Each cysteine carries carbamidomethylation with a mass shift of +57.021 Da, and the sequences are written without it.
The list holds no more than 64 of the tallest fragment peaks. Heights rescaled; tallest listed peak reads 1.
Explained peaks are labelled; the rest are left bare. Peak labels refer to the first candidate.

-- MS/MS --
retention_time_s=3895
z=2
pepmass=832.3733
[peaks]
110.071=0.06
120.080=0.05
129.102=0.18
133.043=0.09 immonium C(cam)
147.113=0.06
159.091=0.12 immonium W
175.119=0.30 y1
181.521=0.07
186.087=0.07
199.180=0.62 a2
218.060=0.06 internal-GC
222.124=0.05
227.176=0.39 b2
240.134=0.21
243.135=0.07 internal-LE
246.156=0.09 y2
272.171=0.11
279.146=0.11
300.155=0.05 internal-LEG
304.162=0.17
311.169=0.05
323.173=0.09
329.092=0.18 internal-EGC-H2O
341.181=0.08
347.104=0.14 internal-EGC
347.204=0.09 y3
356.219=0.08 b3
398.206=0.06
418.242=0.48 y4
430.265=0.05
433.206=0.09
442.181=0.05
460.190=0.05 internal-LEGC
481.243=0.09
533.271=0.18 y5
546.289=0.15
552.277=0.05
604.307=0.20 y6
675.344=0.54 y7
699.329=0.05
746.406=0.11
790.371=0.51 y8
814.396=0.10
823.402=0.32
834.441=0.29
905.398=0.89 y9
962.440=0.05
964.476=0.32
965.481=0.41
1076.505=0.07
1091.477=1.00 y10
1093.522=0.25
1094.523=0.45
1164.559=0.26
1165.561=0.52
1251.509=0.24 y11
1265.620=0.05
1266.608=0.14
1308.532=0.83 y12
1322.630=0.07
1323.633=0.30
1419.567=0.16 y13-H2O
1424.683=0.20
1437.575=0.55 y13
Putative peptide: LLEGCWDDAADATAR (prob. 99%)
Formula: C69H106N20O26S
Calculated mass: 1662.7308 Da
Explained intensity: 57%
Backbone bonds with an ion: 13 of 14
Precursor neutral mass: 1662.732 Da

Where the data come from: The analysed material came from Toxoplasma gondii ME49. Conditions of this sample: strain: ME49; extract: in-gel tryptic digest. Digestion: trypsin. MS/MS acquired on Orbitrap Eclipse.